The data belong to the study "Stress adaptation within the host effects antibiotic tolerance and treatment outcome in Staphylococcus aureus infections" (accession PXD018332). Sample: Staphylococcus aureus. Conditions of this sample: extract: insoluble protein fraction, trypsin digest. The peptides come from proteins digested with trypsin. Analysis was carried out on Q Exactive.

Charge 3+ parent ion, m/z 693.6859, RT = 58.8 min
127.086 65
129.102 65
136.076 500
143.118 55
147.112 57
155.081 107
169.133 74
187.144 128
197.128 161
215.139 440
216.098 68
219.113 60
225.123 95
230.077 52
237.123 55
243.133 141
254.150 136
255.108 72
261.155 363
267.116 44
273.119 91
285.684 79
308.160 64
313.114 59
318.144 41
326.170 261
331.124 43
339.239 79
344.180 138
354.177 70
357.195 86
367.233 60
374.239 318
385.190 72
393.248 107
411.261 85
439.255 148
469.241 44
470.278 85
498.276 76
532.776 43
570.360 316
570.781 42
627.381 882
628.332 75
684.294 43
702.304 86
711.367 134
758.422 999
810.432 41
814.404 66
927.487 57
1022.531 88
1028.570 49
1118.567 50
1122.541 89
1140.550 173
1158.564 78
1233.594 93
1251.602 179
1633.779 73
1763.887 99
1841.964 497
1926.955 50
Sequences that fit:
- ELTLGNTVDNTYMGPVINK: 0.99
Precursor mass error: +0.2 ppm
Intensity explained: 75%
Backbone bonds with an ion: 12 of 18
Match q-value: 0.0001
Source protein: 1-pyrroline-5-carboxylate dehydrogenase (rocA, P63939)
Protein's organism: Staphylococcus aureus
Measured neutral mass: 2078.036 Da
Stretches of unproven order: E1-L2, L4-N6, T7-V8, D9-N10, P15-V16
Explained peaks:
758.422  y7
627.381  y6
136.076  Imm-Y
215.139  a2
261.155  y2
374.239  y3
570.360  y5
326.170  b3-H2O
1251.602  y11
1140.550  b11-H2O
197.128  int. PV
439.255  b4-H2O
243.133  b2
344.180  b3
254.150  int. GPV
711.367  b7-H2O
155.081  int. GP
225.123  b2-H2O
1233.594  y11-H2O
273.119  int. GNT
1022.531  y9
285.684  y5++
1158.564  b11
628.332  b6
169.133  int. PV-CO
385.190  int. MGPV
255.108  int. GNT-H2O
216.098  int. NT
129.102  y1-H2O
127.086  int. GP-CO
367.233  int. GPVI
313.114  int. DNT-H2O
147.112  y1
230.077  int. DN
1118.567  y10-H2O
331.124  int. DNT
810.432  b8-H2O